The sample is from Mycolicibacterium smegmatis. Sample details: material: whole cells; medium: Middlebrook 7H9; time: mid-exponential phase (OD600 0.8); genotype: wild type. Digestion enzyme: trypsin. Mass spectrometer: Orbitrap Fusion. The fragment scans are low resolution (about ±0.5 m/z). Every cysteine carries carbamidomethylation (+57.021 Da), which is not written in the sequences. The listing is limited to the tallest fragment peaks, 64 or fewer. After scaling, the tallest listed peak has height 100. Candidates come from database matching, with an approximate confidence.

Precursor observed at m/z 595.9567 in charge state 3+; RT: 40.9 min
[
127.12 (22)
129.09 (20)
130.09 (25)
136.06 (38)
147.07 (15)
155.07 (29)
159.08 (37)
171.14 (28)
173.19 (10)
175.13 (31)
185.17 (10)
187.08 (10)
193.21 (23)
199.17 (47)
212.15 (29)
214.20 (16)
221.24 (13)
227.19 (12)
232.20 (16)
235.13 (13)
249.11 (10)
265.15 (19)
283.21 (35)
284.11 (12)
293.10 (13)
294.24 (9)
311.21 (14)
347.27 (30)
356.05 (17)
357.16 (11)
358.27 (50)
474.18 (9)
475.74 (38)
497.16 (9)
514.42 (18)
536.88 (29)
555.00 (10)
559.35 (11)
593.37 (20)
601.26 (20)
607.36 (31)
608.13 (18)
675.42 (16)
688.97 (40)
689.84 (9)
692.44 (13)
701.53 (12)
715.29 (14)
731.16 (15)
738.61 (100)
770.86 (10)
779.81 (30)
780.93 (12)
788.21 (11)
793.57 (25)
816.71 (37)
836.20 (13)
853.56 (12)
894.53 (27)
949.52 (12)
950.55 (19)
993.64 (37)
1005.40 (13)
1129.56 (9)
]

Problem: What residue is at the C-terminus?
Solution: Arginine (R).

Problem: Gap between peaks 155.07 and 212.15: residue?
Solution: The spacing of 57.08 matches glycine (G), whose residue mass is 57.02.

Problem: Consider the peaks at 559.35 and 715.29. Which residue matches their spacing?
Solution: The residue mass of arginine (R) is 156.10, which matches the gap of 155.94.

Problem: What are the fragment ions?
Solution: 175.13 y1 +R, 347.27 y3 +AT, 559.35 y5 +PD, 715.29 y6 +R, 358.27 y6(2+), 993.64 y8 +YD, 497.16 y8(2+), 607.36 y10(2+) +GY, 688.97 y11(2+) +Y, 738.61 y12(2+) +V, 788.21 y13(2+) +V, 816.71 y14(2+) +G, 155.07 b2 +GP, 212.15 b3 +G, 311.21 b4 +V, 793.57 b8, 127.12 a2, 136.06 immonium Y

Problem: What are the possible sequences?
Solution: GPGVVYGYYDRPDATR (99%)